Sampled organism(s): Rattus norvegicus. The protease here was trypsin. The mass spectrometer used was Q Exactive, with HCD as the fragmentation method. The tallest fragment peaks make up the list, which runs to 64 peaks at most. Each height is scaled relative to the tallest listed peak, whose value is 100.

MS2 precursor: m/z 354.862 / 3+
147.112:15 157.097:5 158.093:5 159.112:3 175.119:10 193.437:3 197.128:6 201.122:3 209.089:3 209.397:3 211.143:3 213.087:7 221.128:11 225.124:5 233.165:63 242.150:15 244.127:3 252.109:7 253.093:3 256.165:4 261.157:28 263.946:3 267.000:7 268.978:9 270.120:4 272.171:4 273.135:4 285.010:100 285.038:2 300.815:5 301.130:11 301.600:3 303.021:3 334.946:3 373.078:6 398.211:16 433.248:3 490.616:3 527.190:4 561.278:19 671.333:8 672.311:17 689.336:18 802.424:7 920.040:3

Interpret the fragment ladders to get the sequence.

The precursor is at m/z 354.862, its charge is 3+, and its neutral mass is 1061.564 Da.

y series, reading in from the C-terminus, initial value water plus a proton (19.018):
y1 147.112: +128.094 = K
y3 398.211: +251.099 = possibly H + N (order not shown)
y4 561.278: +163.067 = Y
y5 689.336: +128.058 = Q
Going from the last y ion to the whole peptide (MH+): 373.24 = residues left unassigned

From the N-terminus, the b series, with one proton (1.007) as its origin:
b2 261.157: +260.150 = possibly F + L/I (order not shown)
b? 802.424: +541.267 = residues left unassigned
From the final b ion to the full peptide (MH+, water subtracted): 242.14 = possibly E + L/I, or K + N (order not shown)

Given the precursor mass, the b ion at 261.157 and the y ion at 689.336 break bonds that are 113.09 apart: L/I
Given the precursor mass, the b ion at 802.424 and the y ion at 398.211 break bonds that are 137.06 apart: H
Given the precursor mass, the b ion at 802.424 and the y ion at 147.112 break bonds that are 114.04 apart: N

Partial sequence: (260.150 Da)LQYHNK. Any L could be I.

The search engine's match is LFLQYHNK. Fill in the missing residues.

The gap of 260.150 is LF, calculated 260.152.
The whole peptide comes to 1061.566 Da, against 1061.564 measured.

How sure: 99%
Ion assignments:
mz,ion
233.165,a2
261.157,b2
561.278,y4
689.336,y5
672.311,y5-NH3
398.211,y3
147.112,y1
802.424,b6
244.127,y2-NH3